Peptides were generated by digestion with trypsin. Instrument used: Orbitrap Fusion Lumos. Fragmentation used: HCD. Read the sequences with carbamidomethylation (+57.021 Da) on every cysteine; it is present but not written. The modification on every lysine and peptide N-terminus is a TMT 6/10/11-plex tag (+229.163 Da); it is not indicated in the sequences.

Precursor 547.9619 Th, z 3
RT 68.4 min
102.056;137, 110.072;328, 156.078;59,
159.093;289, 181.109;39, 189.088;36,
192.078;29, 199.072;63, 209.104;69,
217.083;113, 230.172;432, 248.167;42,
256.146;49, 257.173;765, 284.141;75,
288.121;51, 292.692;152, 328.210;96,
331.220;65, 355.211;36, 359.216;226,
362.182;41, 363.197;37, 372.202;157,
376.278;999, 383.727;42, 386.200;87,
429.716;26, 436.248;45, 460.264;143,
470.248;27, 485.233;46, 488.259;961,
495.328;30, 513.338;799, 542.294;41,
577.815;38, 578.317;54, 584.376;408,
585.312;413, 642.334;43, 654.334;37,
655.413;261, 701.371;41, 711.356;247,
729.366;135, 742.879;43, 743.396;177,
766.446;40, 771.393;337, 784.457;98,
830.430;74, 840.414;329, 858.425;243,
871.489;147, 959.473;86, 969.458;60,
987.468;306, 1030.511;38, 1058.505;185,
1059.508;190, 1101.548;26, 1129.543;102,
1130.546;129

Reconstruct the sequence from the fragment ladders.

The precursor appears at m/z 547.9619 with charge 3+; its neutral mass is 1640.864 Da.

From a start of water plus a proton (19.018), the y ions read from the C-terminal end:
y1 376.278: +357.260 = K(+229.16)
y2 513.338: +137.060 = H
y3 584.376: +71.038 = A
y4 655.413: +71.037 = A
y5 784.457: +129.044 = E
y6 871.489: +87.032 = S
From the last y ion up to MH+: 770.38 = a stretch that the mass alone does not identify

b ions, from the N-terminus, starting at a proton (1.007):
b1 359.216: +358.209 = E with the terminal +229.16
b2 488.259: +129.043 = E
b3 585.312: +97.053 = P
b4 771.393: +186.081 = W
b5 858.425: +87.032 = S
b6 987.468: +129.043 = E
b7 1058.505: +71.037 = A
b8 1129.543: +71.038 = A
Subtract the last b ion from the whole peptide (MH+, less water): 494.32 = a gap that could be H + K(+229.16)

Match = EEPWSEAAHK, mass (calc.) = 1640.856 Da.

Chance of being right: 0.99
Annotated peaks:
102.056: immonium E
110.072: immonium H
159.093: immonium W
181.109: internal AH-CO
189.088: internal SE-CO
199.072: internal SE-H2O
209.104: internal AH
217.083: internal SE
230.172: whole tag
256.146: internal PW-CO
257.173: y2 2+
284.141: internal PW
288.121: internal SEA
292.692: y3 2+
328.210: y4 2+
331.220: a1
359.216: b1
376.278: y1
383.727: y5-H2O 2+
436.248: y6 2+
460.264: a2
470.248: b2-H2O
488.259: b2
495.328: y2-H2O
513.338: y2
577.815: y8 2+
578.317: y8 2+ iso1
584.376: y3
585.312: b3
642.334: y9 2+
655.413: y4
743.396: a4
766.446: y5-H2O
771.393: b4
784.457: y5
830.430: a5
840.414: b5-H2O
858.425: b5
871.489: y6
959.473: a6
969.458: b6-H2O
987.468: b6
1030.511: a7
1058.505: b7
1059.508: b7 iso1
1101.548: a8
1129.543: b8
1130.546: b8 iso1